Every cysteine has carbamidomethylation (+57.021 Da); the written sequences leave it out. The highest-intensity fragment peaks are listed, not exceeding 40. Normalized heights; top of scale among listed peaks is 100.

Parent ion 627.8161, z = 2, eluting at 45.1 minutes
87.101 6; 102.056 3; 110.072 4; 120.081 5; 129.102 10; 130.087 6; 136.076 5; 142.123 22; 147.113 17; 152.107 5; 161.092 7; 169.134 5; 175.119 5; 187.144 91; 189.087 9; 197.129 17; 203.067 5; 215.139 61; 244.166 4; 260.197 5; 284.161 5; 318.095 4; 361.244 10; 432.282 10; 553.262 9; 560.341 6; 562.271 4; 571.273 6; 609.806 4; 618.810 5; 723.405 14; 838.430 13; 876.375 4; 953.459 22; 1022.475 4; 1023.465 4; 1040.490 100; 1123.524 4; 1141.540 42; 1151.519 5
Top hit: ITSDDYQATIK (99%)
Mods: none
Formula: C54H87N13O21
Calculated mass: 1253.6139 Da
Precursor mass error: +2.9 ppm
Bond coverage: 10 of 10
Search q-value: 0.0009
Protein's organism: Pristionchus pacificus
Observed mass: 1253.618 Da
Order taken from the database: none
Peak identities: y1 = 147.113, y2 = 260.197, y3 = 361.244, y4 = 432.282, y5 = 560.341, y6 = 723.405, y7 = 838.430, y8 = 953.459, y9 = 1040.490, y10 = 1141.540, y10++ = 571.273, b2 = 215.139, y1-H2O = 129.102, y1-NH3 = 130.087, y9-H2O = 1022.475, y9-NH3 = 1023.465, y10-H2O = 1123.524, y10-H2O++ = 562.271, b2-H2O = 197.129, b3-H2O = 284.161, b8-H2O = 876.375, a2 = 187.144, precursor-H2O++ = 618.810, int. TS-CO = 161.092, int. TS = 189.087, int. SD = 203.067, int. SDD = 318.095, Imm-Y = 136.076

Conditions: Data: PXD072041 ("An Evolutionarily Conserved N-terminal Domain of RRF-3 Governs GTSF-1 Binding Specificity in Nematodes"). Species in the dataset: Caenorhabditis briggsae and Pristionchus pacificus. Experimental condition: material: whole animals (gravid adults); genotype: wild type; treatment: IgG control (rabbit IgG); time: adult; extract: immunoprecipitation. Digestion: trypsin. Instrument: Q Exactive Plus; fragmentation: HCD.